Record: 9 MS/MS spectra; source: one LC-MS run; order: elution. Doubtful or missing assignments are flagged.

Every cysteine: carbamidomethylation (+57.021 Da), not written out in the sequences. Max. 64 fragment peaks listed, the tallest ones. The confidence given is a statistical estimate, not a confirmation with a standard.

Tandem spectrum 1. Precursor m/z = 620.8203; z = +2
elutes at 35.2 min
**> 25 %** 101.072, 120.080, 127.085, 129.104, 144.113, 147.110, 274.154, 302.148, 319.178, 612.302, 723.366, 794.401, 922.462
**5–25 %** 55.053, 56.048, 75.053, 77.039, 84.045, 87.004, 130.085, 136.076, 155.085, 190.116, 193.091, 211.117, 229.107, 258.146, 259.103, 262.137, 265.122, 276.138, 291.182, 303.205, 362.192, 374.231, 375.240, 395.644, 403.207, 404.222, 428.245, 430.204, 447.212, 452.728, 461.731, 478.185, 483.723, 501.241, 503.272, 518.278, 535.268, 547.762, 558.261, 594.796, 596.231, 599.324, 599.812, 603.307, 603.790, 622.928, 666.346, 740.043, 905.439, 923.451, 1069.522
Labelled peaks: 147.110 y1 +K, 262.137 y2 +D, 428.245 b4, 547.762 b10²⁺, 129.104 y1-H2O, 130.085 y1-NH3, 612.302 prec-NH3²⁺, 84.045 E-H2O immonium, 136.076 Y immonium
Proposed peptide: GKEIAVSMYDK - 90%
Molecular formula: C54H89N13O18S
Bonds covered: 3 of 10
From protein: ABC transporter (HFX_1477, I3R4M5)
Species: Haloferax mediterranei

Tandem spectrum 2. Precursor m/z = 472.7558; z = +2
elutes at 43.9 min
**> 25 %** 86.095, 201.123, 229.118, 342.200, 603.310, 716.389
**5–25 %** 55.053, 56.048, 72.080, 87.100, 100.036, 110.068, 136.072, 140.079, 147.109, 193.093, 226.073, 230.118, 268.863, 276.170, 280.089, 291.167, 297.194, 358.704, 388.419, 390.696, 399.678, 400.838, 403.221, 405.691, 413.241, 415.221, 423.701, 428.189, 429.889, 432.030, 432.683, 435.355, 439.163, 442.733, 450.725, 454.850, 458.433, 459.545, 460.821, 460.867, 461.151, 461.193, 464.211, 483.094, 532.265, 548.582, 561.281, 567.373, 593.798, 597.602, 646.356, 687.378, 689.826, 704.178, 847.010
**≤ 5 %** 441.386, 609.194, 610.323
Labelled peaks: 532.265 y4, 603.310 y5 +A, 716.389 y6 +I, 358.704 y6²⁺, 229.118 b2 +DL, 342.200 b3 +I, 413.241 b4 +A, 201.123 a2, 72.080 V immonium, 86.095 L/I immonium, 87.100 L/I immonium iso1
Proposed peptide: DLIAEEVR - 80%

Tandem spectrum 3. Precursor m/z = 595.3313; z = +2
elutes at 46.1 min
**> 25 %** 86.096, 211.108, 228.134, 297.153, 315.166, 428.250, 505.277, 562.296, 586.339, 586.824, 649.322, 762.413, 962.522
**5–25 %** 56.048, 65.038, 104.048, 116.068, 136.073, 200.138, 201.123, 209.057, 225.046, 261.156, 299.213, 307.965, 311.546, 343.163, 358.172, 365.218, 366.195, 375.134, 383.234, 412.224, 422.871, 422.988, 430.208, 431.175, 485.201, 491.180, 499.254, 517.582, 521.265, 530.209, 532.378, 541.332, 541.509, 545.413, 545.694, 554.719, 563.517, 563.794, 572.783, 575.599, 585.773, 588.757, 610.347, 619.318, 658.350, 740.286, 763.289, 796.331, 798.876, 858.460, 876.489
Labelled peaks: 505.277 y5, 562.296 y6 +G, 649.322 y7 +S, 762.413 y8 +L, 962.522 y10 +SL, 228.134 b2 +LN, 315.166 b3 +S, 428.250 b4 +L, 541.332 b5 +L, 858.460 y9-NH3, 211.108 b2-NH3, 297.153 b3-H2O, 610.347 b6-H2O, 200.138 a2, 586.824 prec-NH3²⁺, 201.123 int(SL), 86.096 L/I immonium
Proposed peptide: LNSLLSGSSGVR - 99%
Molecular formula: C49H88N16O18
Bonds covered: 6 of 11
From protein: Histidine ammonia-lyase (hutH, I3R9R6)
Species: Haloferax mediterranei

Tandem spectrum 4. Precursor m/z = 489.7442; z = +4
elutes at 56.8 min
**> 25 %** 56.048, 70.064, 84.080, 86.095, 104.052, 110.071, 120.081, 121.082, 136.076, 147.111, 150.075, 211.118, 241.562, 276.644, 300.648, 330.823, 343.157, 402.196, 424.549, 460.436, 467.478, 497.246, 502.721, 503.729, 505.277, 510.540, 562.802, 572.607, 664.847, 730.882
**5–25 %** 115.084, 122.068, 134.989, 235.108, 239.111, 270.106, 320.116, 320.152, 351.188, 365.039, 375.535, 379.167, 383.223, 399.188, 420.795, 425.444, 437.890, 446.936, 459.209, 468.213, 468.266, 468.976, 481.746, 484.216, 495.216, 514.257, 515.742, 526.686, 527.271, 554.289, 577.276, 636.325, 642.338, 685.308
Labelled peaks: 147.111 y1 +K, 505.277 y8²⁺, 562.802 y9²⁺ +D, 375.535 y9³⁺, 636.325 y10²⁺ +F, 424.549 y10³⁺, 664.847 y11²⁺ +G, 497.246 b5, 685.308 b7 +MG, 343.157 b7²⁺, 554.289 y9-NH3²⁺, 211.118 b2-NH3, 270.106 int(PGD), 70.064 P immonium, 84.080 K-NH3 immonium, 86.095 L/I immonium, 104.052 M immonium, 110.071 H immonium, 120.081 F immonium, 136.076 Y immonium
Proposed peptide: ARPGDMGFDIVHYNVHK - 90%
Molecular formula: C87H130N26O24S
Bonds covered: 6 of 16
From protein: glycine dehydrogenase (aminomethyl-transferring) (gcvP, I3R782)
Species: Haloferax mediterranei

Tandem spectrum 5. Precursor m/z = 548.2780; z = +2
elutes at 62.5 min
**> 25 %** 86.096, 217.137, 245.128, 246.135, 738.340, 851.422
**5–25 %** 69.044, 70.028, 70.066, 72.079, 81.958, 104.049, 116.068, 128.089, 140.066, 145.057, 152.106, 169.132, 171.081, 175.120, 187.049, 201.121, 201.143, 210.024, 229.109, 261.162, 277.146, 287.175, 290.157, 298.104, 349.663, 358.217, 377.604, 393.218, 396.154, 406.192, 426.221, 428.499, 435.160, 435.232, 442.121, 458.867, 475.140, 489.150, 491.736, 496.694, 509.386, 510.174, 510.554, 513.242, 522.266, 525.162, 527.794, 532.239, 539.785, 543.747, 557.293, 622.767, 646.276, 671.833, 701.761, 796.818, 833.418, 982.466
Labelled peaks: 175.120 y1 +R, 393.218 y3 +AF, 522.266 y4 +E, 738.340 y6 +TD, 851.422 y7 +L, 426.221 y7²⁺, 982.466 y8 +M, 491.736 y8²⁺, 245.128 b2 +LM, 358.217 b3 +L, 833.418 y7-H2O, 217.137 a2, 86.096 L/I immonium
Proposed peptide: LMLTDEAFR - 99%
Molecular formula: C48H78N12O15S
Bonds covered: 6 of 8
From protein: Propionyl-CoA carboxylase, biotin carboxylase and biotin-carboxyl carrier subunit (pccA, I3R7G3)
Species: Haloferax mediterranei

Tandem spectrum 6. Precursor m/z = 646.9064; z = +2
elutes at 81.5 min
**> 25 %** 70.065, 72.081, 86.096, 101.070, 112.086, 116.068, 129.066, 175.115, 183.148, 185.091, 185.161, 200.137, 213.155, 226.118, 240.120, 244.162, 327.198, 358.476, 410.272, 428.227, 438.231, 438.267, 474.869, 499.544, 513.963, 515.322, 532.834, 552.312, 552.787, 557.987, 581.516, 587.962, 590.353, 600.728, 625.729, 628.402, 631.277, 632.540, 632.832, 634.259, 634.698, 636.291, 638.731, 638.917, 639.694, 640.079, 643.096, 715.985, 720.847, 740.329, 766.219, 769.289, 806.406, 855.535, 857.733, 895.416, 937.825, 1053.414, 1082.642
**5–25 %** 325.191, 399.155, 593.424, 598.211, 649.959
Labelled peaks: 515.322 y5, 628.402 y6 +I, 855.535 y8 +NI, 1082.642 y10 +QV, 590.353 y11²⁺ +P, 438.267 b4, 552.312 b5 +N, 200.137 y2-H2O, 532.834 y10-H2O²⁺, 183.148 a2, 410.272 a4, 70.065 P immonium, 72.081 V immonium, 86.096 L/I immonium, 101.070 Q immonium
Proposed peptide: LPQVNIIPSLAK - 98%
Molecular formula: C60H105N15O16
Bonds covered: 6 of 11
From protein: Mechanosensitive ion channel (mscS, I3R5E9)
Species: Haloferax mediterranei

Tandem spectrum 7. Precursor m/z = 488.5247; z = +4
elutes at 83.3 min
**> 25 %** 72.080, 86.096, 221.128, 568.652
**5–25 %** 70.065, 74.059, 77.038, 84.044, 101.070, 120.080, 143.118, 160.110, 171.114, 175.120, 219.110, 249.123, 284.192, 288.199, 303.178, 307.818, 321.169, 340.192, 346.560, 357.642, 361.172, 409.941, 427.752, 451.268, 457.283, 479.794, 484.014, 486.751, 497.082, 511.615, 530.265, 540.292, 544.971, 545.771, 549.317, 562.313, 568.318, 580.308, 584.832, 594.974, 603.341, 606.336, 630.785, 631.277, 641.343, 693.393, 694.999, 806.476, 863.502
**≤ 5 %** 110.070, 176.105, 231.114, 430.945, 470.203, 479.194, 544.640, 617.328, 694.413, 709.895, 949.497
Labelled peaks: 175.120 y1 +R, 288.199 y2 +L, 540.292 y4 +HD, 641.343 y5 +T, 321.169 y5²⁺, 549.317 y9²⁺, 584.832 y10²⁺ +A, 709.895 y12²⁺ +HL, 511.615 y13³⁺ +N, 544.640 y14³⁺ +V, 568.318 y15³⁺ +A, 249.123 b2 +TF, 231.114 b2-H2O, 74.059 a1, 221.128 a2, 484.014 prec-H2O⁴⁺, 143.118 int(AV-CO), 171.114 int(AV), 451.268 int(VLTH), 457.283 int(PFVL), 70.065 P immonium, 72.080 V immonium, 86.096 L/I immonium, 110.070 H immonium, 120.080 F immonium, 544.971 y14³⁺ iso1, 568.652 y15³⁺ iso1
Proposed peptide: TFAVNHLAPFVLTHDLR - 90%
Molecular formula: C91H139N25O23
Bonds covered: 10 of 16

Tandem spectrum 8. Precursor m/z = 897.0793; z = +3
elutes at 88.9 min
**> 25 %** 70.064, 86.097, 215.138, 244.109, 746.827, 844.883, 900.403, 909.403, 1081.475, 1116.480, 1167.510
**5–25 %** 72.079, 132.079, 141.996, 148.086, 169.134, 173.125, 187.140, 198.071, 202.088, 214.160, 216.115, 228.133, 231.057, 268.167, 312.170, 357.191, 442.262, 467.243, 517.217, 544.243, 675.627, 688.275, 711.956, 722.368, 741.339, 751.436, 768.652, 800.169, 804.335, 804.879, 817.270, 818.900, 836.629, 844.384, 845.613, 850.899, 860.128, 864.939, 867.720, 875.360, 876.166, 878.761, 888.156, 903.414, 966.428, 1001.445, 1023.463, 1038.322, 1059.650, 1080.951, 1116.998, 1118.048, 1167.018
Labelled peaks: 903.414 y7, 746.827 y12²⁺, 844.883 y14²⁺ +PV, 909.403 y15²⁺ +E, 1023.463 y17²⁺ +DL, 1080.951 y18²⁺ +D, 1116.480 y19²⁺ +A, 1167.018 y20²⁺ +T, 244.109 b2 +GW, 357.191 b3 +L, 1001.445 b9, 900.403 y15-H2O²⁺, 216.115 a2, 70.064 P immonium, 72.079 V immonium, 86.097 L/I immonium, 1167.510 y20²⁺ iso1
Proposed peptide: GWLTADDLEPVPDFDDHAVEYER - 90%
Molecular formula: C120H169N29O42
Bonds covered: 9 of 22
From protein: 4-alpha-glucanotransferase (malQ, M0J7K4)
Species: Haloferax mediterranei

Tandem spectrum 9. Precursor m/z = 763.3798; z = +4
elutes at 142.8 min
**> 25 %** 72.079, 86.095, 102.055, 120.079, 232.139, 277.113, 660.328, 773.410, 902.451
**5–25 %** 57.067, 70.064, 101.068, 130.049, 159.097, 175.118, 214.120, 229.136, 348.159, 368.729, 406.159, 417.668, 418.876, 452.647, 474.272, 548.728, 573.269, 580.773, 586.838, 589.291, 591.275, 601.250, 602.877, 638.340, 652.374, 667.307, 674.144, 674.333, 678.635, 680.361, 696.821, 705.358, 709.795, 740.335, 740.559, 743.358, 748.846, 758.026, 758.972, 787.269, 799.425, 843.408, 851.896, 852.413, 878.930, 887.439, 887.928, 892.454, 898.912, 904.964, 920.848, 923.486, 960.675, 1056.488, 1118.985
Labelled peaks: 175.118 y1 +R, 232.139 y2 +G, 474.272 y4 +EL, 589.291 y5 +D, 660.328 y6 +A, 773.410 y7 +I, 902.451 y8 +E, 348.159 b3 +FAE, 591.275 b6 +AAT, 887.439 b17²⁺, 580.773 y10-H2O²⁺, 573.269 b6-H2O, 799.425 b8-H2O, 843.408 b16-NH3²⁺, 878.930 b17-NH3²⁺, 406.159 int(FEE), 72.079 V immonium, 86.095 L/I immonium, 102.055 E immonium, 120.079 F immonium
Proposed peptide: FAEAATLIGDIADREEAVFEEIADELGR - 90%
Molecular formula: C133H208N34O48
Bonds covered: 10 of 27
From protein: DUF4872 domain-containing protein (HFX_6060, I3RAC7)
Species: Haloferax mediterranei

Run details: Sample organism: Haloferax mediterranei ATCC 33500. Sample details: strain: R-4 (ATCC 33500); material: membrane fraction (detergent micelles); genotype: wild type; treatment: anaerobic with 50 mM nitrate (denitrifying); time: 6 days anaerobic incubation; medium: 20% salt water with 0.5% yeast extract; extract: Triton X-100 solubilised membrane proteins; method: reversed-phase peptide LC, positive ESI QTOF, Auto MS/MS. enzyme=trypsin. The peptide ions were fragmented by CID.